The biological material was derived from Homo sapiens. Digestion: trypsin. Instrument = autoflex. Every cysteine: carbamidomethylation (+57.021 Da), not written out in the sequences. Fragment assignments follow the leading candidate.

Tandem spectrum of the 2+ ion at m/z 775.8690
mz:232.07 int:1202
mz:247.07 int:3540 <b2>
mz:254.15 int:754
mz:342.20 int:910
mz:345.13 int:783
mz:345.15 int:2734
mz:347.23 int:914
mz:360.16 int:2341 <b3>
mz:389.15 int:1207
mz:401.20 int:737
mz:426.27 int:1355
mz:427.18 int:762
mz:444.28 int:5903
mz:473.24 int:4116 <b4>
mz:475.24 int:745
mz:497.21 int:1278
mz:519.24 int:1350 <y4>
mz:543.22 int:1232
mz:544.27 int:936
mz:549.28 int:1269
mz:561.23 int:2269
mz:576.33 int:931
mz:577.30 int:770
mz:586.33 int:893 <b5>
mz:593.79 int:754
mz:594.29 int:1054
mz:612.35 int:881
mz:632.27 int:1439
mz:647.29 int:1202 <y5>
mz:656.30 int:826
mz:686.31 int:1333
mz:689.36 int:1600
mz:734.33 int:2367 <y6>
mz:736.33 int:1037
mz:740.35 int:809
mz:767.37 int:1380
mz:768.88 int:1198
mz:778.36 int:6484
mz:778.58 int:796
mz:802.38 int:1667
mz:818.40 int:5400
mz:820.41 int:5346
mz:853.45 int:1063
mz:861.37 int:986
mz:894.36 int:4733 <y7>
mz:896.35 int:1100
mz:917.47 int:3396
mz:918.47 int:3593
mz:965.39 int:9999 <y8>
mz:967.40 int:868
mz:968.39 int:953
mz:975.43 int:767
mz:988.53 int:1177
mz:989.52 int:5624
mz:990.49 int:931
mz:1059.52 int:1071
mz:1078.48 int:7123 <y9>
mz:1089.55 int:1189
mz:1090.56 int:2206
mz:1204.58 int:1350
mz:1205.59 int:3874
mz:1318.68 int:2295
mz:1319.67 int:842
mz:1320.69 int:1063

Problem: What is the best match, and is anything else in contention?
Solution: DMLLLACSQDEQK
Est. probability: 0.99
Likely co-fragmented peptide: ACLDTAVENMPSLK, charge 2, m/z 774.87; its peaks: b2 = 232.07, y3 = 347.23, y4 = 444.28, b5 = 561.23, b6 = 632.27, y6 = 689.36, y7 = 818.40, y8 = 917.47, y10 = 1089.55, y11 = 1204.58